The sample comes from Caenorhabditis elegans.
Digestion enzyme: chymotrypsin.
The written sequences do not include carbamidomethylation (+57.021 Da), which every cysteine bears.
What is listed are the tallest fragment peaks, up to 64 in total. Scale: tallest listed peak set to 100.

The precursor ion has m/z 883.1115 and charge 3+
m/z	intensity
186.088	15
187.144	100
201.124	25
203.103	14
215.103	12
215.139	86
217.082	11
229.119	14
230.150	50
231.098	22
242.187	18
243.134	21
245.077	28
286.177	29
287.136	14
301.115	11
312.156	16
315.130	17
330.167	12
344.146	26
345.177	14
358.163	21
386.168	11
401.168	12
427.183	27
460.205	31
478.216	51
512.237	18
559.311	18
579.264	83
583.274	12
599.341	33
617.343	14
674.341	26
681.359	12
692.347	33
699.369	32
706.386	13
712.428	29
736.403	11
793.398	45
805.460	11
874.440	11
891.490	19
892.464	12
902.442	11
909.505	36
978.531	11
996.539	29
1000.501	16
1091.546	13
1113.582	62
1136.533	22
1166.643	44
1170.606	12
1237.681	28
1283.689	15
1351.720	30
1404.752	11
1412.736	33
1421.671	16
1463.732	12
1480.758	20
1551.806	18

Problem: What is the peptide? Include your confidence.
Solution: IKIEDITANDLGEVDEVTITKDDT 99%

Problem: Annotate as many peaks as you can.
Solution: 217.08 is y2-18, 231.10 is y4-17^2+, 242.19 is b2, 286.18 is int. ITA, 287.14 is int. TAN, 301.12 is int. AND, 312.16 is int. DIT-18, 330.17 is int. DIT, 344.15 is int. EVD, 345.18 is int. TKD, 358.16 is int. IED, 401.17 is int. GEVD, 460.21 is y4-18, 478.22 is y4, 579.26 is y5, 599.34 is b5, 674.34 is y6-18, 692.35 is y6, 712.43 is b6, 793.40 is y7, 892.46 is y8, 1113.58 is b10, 1136.53 is y10, 1283.69 is b12, 1412.74 is b13, 1421.67 is y13